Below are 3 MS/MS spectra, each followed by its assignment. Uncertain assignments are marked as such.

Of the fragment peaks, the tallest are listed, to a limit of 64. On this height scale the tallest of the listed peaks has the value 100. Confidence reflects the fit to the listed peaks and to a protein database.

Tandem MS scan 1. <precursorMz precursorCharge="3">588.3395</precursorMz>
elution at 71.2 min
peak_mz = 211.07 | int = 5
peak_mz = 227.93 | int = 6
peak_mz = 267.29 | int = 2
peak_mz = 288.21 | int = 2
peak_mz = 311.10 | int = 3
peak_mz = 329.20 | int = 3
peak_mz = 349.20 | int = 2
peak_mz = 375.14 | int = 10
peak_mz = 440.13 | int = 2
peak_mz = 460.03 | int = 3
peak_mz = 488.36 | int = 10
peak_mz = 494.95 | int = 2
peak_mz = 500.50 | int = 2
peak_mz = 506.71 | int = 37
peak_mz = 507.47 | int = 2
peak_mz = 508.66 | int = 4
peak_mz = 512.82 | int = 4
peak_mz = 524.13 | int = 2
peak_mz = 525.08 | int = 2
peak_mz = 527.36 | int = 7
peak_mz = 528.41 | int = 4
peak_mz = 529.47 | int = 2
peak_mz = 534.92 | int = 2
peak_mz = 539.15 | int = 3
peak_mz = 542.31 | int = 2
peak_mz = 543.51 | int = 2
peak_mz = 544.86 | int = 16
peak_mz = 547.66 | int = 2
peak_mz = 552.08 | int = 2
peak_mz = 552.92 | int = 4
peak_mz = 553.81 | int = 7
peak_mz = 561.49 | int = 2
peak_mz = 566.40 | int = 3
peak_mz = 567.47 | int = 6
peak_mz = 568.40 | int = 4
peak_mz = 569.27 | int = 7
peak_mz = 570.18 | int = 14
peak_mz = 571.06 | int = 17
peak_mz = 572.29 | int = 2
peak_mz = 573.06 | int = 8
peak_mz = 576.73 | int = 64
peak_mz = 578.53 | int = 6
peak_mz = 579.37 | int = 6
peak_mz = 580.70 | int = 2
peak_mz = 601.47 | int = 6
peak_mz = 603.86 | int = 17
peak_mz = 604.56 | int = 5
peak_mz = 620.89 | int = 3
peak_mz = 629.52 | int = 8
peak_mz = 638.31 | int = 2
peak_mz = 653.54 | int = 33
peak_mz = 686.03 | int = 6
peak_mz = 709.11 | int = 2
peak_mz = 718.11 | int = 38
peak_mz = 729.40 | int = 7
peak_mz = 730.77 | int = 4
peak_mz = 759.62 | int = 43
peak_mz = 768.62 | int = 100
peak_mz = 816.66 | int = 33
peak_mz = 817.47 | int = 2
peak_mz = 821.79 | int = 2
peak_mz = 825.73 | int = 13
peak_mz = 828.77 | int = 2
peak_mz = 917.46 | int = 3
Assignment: unidentified

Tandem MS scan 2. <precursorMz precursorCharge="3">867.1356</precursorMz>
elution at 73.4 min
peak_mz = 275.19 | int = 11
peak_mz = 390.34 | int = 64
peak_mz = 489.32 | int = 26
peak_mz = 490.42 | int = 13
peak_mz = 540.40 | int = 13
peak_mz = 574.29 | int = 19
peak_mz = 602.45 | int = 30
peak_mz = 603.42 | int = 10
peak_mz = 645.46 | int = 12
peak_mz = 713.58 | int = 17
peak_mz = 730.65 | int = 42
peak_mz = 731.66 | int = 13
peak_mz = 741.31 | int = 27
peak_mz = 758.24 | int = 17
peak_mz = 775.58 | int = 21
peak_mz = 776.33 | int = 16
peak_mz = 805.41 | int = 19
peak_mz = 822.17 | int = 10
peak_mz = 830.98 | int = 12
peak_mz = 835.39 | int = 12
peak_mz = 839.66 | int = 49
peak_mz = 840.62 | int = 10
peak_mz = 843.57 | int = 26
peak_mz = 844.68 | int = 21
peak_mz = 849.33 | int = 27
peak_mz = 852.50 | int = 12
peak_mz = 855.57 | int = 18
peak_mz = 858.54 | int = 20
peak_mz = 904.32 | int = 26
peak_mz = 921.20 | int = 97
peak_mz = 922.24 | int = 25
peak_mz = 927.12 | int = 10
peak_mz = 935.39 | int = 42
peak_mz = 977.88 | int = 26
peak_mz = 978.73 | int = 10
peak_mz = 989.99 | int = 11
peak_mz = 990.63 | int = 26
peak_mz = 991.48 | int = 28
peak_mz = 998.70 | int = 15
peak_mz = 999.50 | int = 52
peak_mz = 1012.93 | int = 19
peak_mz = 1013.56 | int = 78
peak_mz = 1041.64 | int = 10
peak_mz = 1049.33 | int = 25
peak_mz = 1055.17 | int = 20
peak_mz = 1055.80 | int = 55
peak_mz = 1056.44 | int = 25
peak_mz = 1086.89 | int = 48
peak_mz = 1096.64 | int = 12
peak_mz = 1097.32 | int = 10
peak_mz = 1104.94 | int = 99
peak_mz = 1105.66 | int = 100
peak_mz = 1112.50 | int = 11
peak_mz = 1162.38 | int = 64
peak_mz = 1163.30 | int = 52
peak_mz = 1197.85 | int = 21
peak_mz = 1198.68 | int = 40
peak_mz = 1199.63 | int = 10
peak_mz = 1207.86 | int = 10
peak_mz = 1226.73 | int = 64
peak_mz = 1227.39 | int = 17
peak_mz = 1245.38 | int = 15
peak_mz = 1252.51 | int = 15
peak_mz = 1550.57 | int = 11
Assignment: LAN(+0.98)QFAIYKPVTDFFLQLVDAGK
Certainty: 0.30
Not ruled out: LANQ(+0.98)FAIYKPVTDFFLQLVDAGK (0.15)
Fragment ions, assuming the first: [(1105.66, "b19^2+"), (921.20, "y16^2+"), (390.34, "y4"), (999.50, "b17^2+"), (839.66, "y15^2+"), (1086.89, "y19^2+"), (730.65, "y7"), (935.39, "b16^2+"), (1198.68, "b21^2+"), (602.45, "y6"), (990.63, "y9"), (843.57, "y8"), (489.32, "y5"), (977.88, "y17^2+"), (1056.44, "b18^2+"), (775.58, "y14^2+"), (574.29, "b10^2+"), (805.41, "b14^2+"), (1227.39, "b22^2+"), (731.66, "y7 M+1"), (1096.64, "b19-H2O^2+"), (275.19, "y3"), (603.42, "y6 M+1")]

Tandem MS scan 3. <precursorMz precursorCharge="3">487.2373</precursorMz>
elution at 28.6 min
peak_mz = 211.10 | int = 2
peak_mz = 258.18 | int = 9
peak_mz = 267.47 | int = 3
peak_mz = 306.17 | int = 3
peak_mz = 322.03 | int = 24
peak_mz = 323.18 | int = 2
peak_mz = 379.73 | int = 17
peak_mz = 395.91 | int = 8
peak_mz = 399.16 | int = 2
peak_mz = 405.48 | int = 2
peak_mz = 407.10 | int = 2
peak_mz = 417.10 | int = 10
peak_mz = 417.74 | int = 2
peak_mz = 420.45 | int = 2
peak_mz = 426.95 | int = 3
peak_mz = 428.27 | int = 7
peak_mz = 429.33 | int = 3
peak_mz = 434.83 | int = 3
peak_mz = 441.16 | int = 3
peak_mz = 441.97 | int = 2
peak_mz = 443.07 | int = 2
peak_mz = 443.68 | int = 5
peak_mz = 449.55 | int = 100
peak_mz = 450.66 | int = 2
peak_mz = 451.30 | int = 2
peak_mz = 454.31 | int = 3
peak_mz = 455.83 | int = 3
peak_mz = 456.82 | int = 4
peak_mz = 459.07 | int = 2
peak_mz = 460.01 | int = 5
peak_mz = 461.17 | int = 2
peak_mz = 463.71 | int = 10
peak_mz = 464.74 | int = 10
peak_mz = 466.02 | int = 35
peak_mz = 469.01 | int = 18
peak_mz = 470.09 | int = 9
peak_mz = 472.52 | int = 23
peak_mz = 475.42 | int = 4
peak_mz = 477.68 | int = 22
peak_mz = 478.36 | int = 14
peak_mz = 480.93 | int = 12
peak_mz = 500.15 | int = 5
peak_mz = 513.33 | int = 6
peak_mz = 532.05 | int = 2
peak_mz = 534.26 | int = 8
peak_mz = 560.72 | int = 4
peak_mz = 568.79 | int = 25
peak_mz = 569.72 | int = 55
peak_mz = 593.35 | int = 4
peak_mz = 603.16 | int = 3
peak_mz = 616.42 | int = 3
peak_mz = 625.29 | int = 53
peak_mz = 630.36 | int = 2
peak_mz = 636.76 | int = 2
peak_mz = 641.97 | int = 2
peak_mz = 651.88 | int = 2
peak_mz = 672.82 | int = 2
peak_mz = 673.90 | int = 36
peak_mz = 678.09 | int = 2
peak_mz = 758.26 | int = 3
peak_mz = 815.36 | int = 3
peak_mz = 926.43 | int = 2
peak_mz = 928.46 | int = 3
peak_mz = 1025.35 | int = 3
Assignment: LPLHAATAEPDM(+15.99)R plus a sodium ion in place of a proton (+21.982 Da), site not determined
Certainty: 0.90
Fragment ions: [(449.55, "y12^3+"), (569.72, "b11^2+"), (625.29, "y11^2+"), (673.90, "y12^2+"), (568.79, "y10^2+"), (322.03, "y2"), (463.71, "b9^2+"), (534.26, "y4"), (500.15, "y9^2+"), (306.17, "b3-H2O"), (928.46, "y8"), (211.10, "b2"), (926.43, "b9")]

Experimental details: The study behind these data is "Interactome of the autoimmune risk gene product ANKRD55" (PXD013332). The analysed material came from Homo sapiens. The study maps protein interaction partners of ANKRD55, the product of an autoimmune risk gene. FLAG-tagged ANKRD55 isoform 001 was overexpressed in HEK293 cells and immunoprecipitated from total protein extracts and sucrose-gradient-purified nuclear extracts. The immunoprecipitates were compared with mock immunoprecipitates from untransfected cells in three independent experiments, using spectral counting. The sample: strain: HEK293; material: cells; genotype: overexpression of FLAG-ANKRD55 isoform 001; extract: total protein extract, FLAG immunoprecipitate; method: nanoLC-MS/MS, LTQ Orbitrap XL, DDA CID. Digestion: trypsin. The data were collected using CID fragmentation. MS2 resolution: low (0.5 m/z tolerance).